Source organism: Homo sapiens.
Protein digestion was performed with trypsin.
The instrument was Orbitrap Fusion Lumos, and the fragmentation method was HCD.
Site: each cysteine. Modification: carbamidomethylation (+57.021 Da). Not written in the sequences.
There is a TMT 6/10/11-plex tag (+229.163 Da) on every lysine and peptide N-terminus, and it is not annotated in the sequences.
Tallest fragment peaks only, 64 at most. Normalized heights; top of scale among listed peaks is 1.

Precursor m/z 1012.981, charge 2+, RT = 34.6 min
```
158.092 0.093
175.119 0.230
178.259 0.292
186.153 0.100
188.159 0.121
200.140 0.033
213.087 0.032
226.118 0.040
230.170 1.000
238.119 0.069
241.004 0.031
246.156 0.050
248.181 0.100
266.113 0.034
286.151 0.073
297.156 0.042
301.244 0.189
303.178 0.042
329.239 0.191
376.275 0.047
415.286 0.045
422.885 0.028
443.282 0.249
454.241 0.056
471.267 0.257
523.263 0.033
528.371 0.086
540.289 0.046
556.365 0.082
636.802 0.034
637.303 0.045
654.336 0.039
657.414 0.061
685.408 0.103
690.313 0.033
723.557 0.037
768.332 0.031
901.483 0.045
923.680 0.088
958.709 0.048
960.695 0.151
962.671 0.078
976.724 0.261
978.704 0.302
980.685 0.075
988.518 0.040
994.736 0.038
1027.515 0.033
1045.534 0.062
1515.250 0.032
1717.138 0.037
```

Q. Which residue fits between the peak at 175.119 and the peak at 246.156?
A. That is a gap of 71.037, so it matches alanine (A) (residue mass 71.037).

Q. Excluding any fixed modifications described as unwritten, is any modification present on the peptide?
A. Yes. Modification entry: phosphorylation on S12.

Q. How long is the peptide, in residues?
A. 17 residues long.

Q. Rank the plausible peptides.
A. VNLEESSGVENS(+79.97)PAGAR, 0.99

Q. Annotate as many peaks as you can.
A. 158.092 is y1-NH3, 175.119 is y1, 226.118 is int PAG, 230.170 is cleaved tag, 246.156 is y2, 286.151 is y3-NH3, 297.156 is int PAGA, 301.244 is a1, 303.178 is y3, 329.239 is b1, 415.286 is a2, 443.282 is b2, 454.241 is y5-NH3, 471.267 is y5, 528.371 is a3, 540.289 is y6-H3PO4, 556.365 is b3, 654.336 is y7-H3PO4, 657.414 is a4, 685.408 is b4, 901.483 is b6, 988.518 is b7, 1045.534 is b8

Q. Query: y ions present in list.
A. y1, y2, y3 and y5.